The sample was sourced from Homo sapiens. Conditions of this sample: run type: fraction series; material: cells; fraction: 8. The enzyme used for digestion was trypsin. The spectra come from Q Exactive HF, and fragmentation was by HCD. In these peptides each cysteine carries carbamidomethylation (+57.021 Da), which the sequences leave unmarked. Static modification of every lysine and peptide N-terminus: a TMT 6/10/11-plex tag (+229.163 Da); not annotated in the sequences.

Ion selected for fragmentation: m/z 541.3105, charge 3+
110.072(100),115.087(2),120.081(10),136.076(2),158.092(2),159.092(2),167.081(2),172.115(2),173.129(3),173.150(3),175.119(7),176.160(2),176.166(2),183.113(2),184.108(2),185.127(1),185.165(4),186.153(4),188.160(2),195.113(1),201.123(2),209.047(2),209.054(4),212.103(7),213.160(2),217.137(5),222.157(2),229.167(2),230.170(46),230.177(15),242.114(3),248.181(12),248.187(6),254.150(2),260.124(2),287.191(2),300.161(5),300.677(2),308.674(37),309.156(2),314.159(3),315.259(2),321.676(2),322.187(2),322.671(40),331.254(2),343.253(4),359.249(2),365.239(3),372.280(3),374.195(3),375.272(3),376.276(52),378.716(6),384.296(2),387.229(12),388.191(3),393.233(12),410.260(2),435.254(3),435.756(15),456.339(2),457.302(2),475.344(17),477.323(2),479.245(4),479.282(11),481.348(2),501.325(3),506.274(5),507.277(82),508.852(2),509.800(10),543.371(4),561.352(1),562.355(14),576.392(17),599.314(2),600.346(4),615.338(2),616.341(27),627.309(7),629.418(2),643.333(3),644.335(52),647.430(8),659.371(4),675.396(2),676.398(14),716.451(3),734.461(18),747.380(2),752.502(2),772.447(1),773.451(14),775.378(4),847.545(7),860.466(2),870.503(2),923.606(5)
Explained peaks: {"y1 +K": 376.276, "y2 +V": 475.344, "y3 +T": 576.392, "y4 +A": 647.430, "y5 +S": 734.461, "y6 +L": 847.545, "b1 +Y": 393.233, "b2 +N": 507.277, "b3 +H": 644.335, "b3++": 322.671, "b4 +M": 775.378, "b4++": 388.191, "y1-NH3": 359.249, "y4-H2O": 629.418, "y5-H2O": 716.451, "b3-NH3": 627.309, "b3-NH3++": 314.159, "b6-H2O++": 479.245, "a1": 365.239, "a2": 479.282, "a3": 616.341, "a4": 747.380, "int LS-CO": 173.129, "int LS-H2O": 183.113, "int LS": 201.123, "int SAT-H2O": 242.114, "int SAT": 260.124, "immonium H": 110.072, "immonium Y": 136.076, "intact tag": 230.170}
Likeliest peptide: YNHMLSATVK, 99%
PTMs: only the fixed ones; Calculated monoisotopic mass: 1620.9063 Da; Error: +2.0 ppm; Share of listed intensity explained: 63%; Bonds covered: 9 of 9; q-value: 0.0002; Protein: Condensin complex subunit 1 (NCAPD2, Q15021); Protein positions: 234-243; Observed mass: 1620.910 Da